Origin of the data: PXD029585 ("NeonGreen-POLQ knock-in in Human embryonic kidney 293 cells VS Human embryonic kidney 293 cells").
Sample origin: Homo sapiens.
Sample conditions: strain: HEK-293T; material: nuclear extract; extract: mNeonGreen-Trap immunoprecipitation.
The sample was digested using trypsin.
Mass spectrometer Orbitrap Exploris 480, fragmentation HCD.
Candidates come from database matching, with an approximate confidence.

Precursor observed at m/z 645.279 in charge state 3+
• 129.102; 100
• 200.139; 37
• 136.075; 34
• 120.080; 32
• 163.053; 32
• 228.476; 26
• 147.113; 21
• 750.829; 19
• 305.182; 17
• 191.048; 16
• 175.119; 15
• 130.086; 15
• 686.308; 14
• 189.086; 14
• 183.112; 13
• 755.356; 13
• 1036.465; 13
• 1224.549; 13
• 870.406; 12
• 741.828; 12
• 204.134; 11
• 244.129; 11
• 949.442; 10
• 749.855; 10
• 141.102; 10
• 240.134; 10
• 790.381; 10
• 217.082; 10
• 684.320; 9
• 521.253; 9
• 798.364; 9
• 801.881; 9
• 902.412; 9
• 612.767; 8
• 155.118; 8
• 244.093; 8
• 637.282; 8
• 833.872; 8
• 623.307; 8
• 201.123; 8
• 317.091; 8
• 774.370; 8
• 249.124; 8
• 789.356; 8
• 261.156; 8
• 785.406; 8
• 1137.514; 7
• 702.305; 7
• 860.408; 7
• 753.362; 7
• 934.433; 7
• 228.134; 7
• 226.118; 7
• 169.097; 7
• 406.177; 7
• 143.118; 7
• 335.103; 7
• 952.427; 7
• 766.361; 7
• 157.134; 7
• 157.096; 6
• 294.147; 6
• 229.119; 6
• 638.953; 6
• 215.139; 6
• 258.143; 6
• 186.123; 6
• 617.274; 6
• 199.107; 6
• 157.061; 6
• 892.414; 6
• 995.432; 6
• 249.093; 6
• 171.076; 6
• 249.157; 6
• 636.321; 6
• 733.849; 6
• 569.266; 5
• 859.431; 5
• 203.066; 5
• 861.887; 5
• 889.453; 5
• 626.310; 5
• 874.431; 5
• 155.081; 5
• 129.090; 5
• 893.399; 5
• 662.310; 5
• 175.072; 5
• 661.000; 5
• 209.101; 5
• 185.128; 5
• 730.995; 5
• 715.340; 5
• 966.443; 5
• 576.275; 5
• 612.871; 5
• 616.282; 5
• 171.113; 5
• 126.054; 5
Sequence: SCSGVEFSTSGHAYTDTGK
How sure: 99%
Modifications: none; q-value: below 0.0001; Taxon: Homo sapiens; Precursor neutral mass: 1932.815 Da; Residues whose order the peaks leave open: S1-C2, S3-G4, T15-D16
Assignments: 147.11 y1, 204.13 y2, 305.18 y3, 521.25 y5, 684.32 y6, 755.36 y7, 892.41 y8, 949.44 y9, 1036.47 y10, 1137.51 y11, 569.27 y11^2, 1224.55 y12, 686.31 y13^2, 750.83 y14^2, 191.05 b2, 335.10 b4, 129.10 y1-18, 130.09 y1-17, 186.12 y2-18, 741.83 y14-18^2, 317.09 b4-18, 163.05 a2, 226.12 internal SGV-18, 244.13 internal SGV, 120.08 immonium F, 136.08 immonium Y